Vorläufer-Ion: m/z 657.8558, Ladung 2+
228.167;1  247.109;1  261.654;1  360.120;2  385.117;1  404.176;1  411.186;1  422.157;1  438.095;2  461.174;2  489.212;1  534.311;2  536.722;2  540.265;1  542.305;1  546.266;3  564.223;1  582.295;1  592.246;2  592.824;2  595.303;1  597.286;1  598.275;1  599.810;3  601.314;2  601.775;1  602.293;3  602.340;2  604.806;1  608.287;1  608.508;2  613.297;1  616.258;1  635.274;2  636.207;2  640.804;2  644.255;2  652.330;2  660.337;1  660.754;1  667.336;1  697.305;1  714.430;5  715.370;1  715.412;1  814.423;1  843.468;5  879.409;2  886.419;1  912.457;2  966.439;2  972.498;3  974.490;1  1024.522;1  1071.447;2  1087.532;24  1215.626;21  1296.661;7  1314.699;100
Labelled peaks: 714.43 = y6, 843.47 = y7 +E, 972.50 = y8 +E, 1087.53 = y9 +D, 1215.63 = y10 +K, 228.17 = b2 +VK, 599.81 = y10-NH3^2, 1314.70 = precursor
Best match: VKDEELQNLAR 0.99
Modified residues: none | Theoretical neutral mass: 1313.6939 Da | Error: +2.4 ppm | Explained intensity: 66% | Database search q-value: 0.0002 | Measured neutral mass: 1313.697 Da | Order not fixed by the main ion series: L6-R11

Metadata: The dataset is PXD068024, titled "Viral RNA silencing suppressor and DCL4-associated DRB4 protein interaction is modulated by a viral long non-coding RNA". Organism: Nicotiana benthamiana. Agroinfiltrated leaves; biotin 200 µM for 6 h; RIPA lysis, desalting, streptavidin bead enrichment, on-bead trypsin digestion; nanoElute 2 with timsTOF Pro 2, DDA. Anti-Flag immunoprecipitation runs on Q Exactive Plus. Sample conditions: material: leaf; treatment: TurboID-EYFP-p14 (bait); extract: streptavidin enrichment of biotinylated proteins; dose: 200 µM biotin; time: 40 h post-infiltration plus 6 h biotin; method: timsTOF Pro 2, DDA. Cleavage enzyme: trypsin.